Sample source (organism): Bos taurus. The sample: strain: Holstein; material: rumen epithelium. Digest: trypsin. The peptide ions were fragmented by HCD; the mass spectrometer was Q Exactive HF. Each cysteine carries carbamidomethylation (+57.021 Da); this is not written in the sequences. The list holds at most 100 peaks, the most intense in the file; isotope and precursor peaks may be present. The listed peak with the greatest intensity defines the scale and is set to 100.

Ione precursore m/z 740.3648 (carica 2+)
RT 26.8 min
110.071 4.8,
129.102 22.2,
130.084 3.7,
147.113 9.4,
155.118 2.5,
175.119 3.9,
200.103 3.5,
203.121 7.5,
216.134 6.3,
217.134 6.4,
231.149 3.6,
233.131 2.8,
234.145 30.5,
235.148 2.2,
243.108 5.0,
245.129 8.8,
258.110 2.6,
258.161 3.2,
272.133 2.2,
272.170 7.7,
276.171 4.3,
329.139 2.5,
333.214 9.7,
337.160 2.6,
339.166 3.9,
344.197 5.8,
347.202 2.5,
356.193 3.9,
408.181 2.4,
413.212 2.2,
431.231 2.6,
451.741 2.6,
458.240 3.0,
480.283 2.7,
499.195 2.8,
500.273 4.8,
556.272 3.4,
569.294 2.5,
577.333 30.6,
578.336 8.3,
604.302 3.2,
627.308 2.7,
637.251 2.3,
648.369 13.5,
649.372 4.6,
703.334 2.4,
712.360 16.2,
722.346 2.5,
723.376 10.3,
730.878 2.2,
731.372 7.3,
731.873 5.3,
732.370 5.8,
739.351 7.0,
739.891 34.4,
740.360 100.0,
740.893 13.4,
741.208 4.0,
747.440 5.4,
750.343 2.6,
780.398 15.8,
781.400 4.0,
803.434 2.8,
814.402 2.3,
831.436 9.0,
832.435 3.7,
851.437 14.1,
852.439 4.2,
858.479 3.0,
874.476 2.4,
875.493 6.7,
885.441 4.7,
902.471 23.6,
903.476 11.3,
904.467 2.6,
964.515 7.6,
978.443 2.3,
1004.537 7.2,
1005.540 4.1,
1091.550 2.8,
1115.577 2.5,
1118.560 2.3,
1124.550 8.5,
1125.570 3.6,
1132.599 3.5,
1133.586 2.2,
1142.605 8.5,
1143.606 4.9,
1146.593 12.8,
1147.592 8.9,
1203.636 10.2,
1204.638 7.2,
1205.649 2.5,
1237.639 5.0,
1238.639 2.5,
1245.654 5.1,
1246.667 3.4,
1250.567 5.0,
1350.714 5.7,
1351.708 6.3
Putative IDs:
- QNLCLAGPGPAEPR	0.90
Modifications: only the fixed ones | Precursor error: -10.1 ppm | Matched intensity: 15% | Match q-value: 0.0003 | Protein match: Lysophosphatidylserine lipase ABHD12 (ABHD12, Q08DW9) | Protein positions: 38-51 | Precursor neutral mass: 1478.715 Da | Order taken from the database: Q1-N2, P8-E12
Peak labels: {"175.119": "y1+", "243.108": "b2+", "272.170": "y2+", "339.166": "b3-NH3+", "356.193": "b3+", "499.195": "b4-NH3+", "723.376": "y7+", "731.372": "precursor-H2O++", "731.873": "precursor-H2O++ isotope", "780.398": "y8+", "781.400": "y8+ isotope", "851.437": "y9+", "852.439": "y9+ isotope", "964.515": "y10+", "1124.550": "y11+", "1237.639": "y12+", "1238.639": "y12+ isotope"}
Probable second peptide in the scan: KFAQEQVAPFVSK, charge 2, m/z 739.90; its peaks: y1+ 147.113, y2+ 234.145, b2+ 276.171, y3+ 333.214, y4+ 480.283, y5+ 577.333, y6+ 648.369, b6+ 732.370, y7+ 747.440, b7+ 831.436, y8+ 875.493, b8+ 902.471, y9+ 1004.537, y10+ 1132.599, b10+ 1146.593, y11+ 1203.636, b11+ 1245.654